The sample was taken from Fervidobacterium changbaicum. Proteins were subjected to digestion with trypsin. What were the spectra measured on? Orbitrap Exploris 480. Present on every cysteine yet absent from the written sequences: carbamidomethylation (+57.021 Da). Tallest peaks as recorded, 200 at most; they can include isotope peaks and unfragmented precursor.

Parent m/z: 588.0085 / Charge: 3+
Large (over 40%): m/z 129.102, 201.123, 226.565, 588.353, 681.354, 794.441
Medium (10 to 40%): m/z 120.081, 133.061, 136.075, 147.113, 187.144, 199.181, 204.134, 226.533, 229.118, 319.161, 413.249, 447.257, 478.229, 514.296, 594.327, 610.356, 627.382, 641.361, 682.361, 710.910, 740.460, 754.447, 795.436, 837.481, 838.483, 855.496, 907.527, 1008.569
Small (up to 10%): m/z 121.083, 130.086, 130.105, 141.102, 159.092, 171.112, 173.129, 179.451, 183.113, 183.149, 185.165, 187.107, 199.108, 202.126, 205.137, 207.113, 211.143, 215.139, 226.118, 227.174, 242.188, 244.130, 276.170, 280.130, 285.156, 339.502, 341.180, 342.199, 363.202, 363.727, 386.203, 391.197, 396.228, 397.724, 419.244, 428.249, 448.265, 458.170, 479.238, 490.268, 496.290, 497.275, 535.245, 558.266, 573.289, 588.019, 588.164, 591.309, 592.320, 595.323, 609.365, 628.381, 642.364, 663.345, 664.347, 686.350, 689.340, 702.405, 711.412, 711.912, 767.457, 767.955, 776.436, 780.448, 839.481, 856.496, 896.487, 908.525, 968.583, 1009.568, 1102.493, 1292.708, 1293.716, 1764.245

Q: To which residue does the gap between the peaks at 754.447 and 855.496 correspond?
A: The separation is 101.049, consistent with threonine (T) at residue mass 101.048.

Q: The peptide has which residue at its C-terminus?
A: K, lysine.

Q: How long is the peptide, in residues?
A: 16 amino acid residues.

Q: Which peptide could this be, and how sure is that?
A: DIIKNGLTLLSFKDGK
Confidence: very high, 99%

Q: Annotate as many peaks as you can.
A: 129.102 y1-H2O | 201.123 a2 | 681.354 y6 | 794.441 y7 | 204.134 y2 | 229.118 b2 | 120.081 imm. F | 682.361 y6 iso1 | 837.481 b8-H2O | 594.327 y5 | 447.257 y4 | 187.144 int. LT-CO | 855.496 b8 | 319.161 y3 | 907.527 y8 | 478.229 int. SFKD | 838.483 b8-H2O iso1 | 147.113 y1 | 754.447 b7 | 1008.569 y9 | 710.910 y13++ | 413.249 int. IKNG | 641.361 b6 | 199.181 int. II-CO | 711.412 y13++ iso1 | 215.139 int. LT | 397.724 y7++ | 908.525 y8 iso1 | 968.583 b9 | 663.345 y6-H2O | 202.126 a2 iso1 | 244.130 int. KD | 856.496 b8 iso1 | 276.170 int. FK | 776.436 y7-H2O | 130.086 y1-NH3 | 767.457 y14++ | 767.955 y14++ iso1 | 171.112 int. GL | 391.197 int. FKD | 1009.568 y9 iso1 | 839.481 b8-H2O iso2 | 1292.708 y12 | 711.912 y13++ iso2 | 341.180 y6++ | 1293.716 y12 iso1 | 242.188 int. IK | 419.244 b8-H2O++ | 130.105 y1-H2O iso1 | 642.364 b6 iso1 | 285.156 int. NGL | 386.203 int. NGLT | 428.249 b8++ | 702.405 y13-NH3++ | 121.083 imm. F iso1 | 664.347 y6-H2O iso1 | 363.202 int. SFK | 187.107 y2-NH3 | 205.137 y2 iso1 | 227.174 int. II | 342.199 b3